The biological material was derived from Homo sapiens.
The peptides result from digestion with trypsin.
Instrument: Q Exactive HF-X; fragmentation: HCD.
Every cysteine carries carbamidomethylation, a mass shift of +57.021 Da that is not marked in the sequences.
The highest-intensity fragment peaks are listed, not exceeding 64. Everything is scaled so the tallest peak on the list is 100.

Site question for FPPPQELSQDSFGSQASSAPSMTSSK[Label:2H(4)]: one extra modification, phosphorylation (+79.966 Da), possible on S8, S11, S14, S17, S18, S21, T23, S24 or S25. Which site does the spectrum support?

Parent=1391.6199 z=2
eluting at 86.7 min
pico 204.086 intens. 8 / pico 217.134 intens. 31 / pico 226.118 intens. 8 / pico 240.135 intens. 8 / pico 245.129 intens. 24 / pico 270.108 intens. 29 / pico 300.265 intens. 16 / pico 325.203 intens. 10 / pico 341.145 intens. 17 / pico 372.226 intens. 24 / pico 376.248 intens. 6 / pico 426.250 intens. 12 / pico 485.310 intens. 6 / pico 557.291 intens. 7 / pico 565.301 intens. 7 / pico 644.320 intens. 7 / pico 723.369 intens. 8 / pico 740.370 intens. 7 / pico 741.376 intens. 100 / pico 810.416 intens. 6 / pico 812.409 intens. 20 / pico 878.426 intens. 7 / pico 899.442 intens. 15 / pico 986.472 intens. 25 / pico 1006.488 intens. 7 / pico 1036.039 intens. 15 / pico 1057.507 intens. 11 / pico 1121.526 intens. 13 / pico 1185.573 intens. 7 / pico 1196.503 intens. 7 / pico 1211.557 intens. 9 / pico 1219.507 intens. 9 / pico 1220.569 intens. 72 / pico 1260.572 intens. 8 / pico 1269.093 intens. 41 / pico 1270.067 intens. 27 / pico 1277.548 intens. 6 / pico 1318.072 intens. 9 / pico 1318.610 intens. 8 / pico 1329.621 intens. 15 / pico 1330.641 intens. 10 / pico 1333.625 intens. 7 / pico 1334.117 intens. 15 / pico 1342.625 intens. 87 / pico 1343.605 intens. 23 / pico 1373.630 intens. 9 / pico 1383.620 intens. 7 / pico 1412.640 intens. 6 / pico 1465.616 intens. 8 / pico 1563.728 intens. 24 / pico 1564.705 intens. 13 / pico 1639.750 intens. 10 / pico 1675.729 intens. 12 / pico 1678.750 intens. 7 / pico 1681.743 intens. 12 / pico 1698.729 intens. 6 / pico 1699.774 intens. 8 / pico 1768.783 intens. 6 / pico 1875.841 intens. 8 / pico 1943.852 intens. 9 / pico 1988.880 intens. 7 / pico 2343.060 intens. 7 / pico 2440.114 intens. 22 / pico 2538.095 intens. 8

site: S8 | peptide: FPPPQELS[Phospho]QDSFGSQASSAPSMTSSK[Label:2H(4)]. Supporting ion data: b10 at 1219.507, y16 at 1563.728 and y17 at 1678.750. Fit: S8, not S11. Placement on S8 fits b10 at 1219.507, y14 at 1329.621 and y16 at 1563.728; placement on S14 does not. Localization to S8 is in line with y10 at 986.472, y14 at 1329.621 and y16 at 1563.728; localization to S17 is not.

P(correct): 0.99
Ion assignments:
- 217.134: a2
- 226.118: internal-PQ
- 245.129: b2
- 325.203: y3
- 426.250: y4
- 557.291: y5
- 565.301: internal-PPQEL
- 644.320: y6
- 723.369: y7-H2O
- 741.376: y7
- 812.409: y8
- 878.426: b8-H3PO4
- 899.442: y9
- 986.472: y10
- 1006.488: b9-H3PO4
- 1057.507: y11
- 1121.526: b10-H3PO4
- 1185.573: y12
- 1219.507: b10
- 1220.569: y24-H3PO4(2+)
- 1269.093: y25-H3PO4(2+)
- 1318.072: y25(2+)
- 1329.621: y14
- 1342.625: precursor-H3PO4(2+)
- 1412.640: b13-H3PO4
- 1563.728: y16
- 1678.750: y17
- 1875.841: y19-H3PO4
- 1943.852: b19-H3PO4
- 2343.060: y23-H3PO4
- 2440.114: y24-H3PO4
- 2538.095: y24